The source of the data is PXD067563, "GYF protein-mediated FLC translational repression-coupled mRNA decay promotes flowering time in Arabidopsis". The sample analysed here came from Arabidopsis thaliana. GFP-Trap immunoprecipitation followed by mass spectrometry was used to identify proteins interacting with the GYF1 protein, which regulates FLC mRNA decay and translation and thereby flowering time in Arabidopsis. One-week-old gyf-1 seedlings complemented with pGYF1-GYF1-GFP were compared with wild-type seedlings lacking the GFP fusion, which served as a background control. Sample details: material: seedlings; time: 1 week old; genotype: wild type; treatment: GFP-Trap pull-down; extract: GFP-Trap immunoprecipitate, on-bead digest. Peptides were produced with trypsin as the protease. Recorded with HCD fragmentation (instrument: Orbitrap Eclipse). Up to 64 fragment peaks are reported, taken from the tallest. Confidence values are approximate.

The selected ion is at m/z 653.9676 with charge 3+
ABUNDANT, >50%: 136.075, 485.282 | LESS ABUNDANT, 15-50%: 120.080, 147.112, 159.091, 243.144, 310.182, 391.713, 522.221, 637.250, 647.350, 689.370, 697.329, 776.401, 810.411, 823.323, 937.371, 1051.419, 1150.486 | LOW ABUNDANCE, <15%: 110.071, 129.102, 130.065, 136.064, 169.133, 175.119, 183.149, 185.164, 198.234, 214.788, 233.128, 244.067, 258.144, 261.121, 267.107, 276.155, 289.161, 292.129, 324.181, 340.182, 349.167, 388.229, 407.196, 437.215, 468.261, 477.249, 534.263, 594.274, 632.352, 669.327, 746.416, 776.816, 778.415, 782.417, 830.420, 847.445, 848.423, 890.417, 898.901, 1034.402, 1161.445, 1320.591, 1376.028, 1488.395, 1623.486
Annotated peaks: y_1 147.11, y_2 276.16, y_3 407.20, y_4 522.22, y_5 637.25, y_6 823.32, y_7 937.37, y_8 1051.42, y_9 1150.49, y_11 1320.59, y_15²⁺ 898.90, b_2 261.12, b_6 697.33, b_6²⁺ 349.17, b_7 810.41, y_1-H2O 129.10, y_2-H2O 258.14, a_2 233.13, a_7 782.42, int. EH 267.11, int. IEHG 437.22, int. PIEHG 534.26, int. PIEHGI 647.35, H immonium 110.07, Y immonium 136.08, W immonium 159.09
Possible peptides:
1. YPIEHGIVNNWDDMEK [very high]
Calculated mass: 1958.8833 Da; Bonds covered: 13 of 15